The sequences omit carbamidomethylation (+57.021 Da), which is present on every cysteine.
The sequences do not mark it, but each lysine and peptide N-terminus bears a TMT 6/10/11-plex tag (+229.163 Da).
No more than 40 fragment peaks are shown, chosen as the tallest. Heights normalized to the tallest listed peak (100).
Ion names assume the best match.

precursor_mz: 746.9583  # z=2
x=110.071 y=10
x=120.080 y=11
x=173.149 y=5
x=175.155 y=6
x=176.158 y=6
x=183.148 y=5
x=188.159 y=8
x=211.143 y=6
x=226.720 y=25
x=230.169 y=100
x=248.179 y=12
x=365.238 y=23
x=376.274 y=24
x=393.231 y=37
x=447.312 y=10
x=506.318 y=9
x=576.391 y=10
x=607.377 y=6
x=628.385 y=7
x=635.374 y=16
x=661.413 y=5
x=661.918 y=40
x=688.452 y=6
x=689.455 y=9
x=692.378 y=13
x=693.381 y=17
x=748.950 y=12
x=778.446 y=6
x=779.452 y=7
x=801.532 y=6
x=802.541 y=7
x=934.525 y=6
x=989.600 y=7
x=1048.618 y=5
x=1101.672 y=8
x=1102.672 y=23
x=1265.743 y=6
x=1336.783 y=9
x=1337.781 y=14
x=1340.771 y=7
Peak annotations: 376.274 [y1], 447.312 [y2], 688.452 [y5], 801.532 [y6], 393.231 [b1], 506.318 [b2], 692.378 [b4], 365.238 [a1], 230.169 [cleaved tag]
Best hit: YIADLGALAK
Estimated probability: 0.99
Mods: only the fixed ones
Backbone bonds with an ion: 6 of 9
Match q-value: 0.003
Measured neutral mass: 1491.902 Da
Order not fixed by the main ion series: A3-D4, G6-L8

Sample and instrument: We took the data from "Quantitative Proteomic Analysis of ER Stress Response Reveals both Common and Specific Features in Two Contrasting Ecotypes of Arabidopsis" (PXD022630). Origin (species): Arabidopsis thaliana. Sample conditions: material: whole seedlings. The peptides result from digestion with trypsin. Acquisition: HCD on Q Exactive.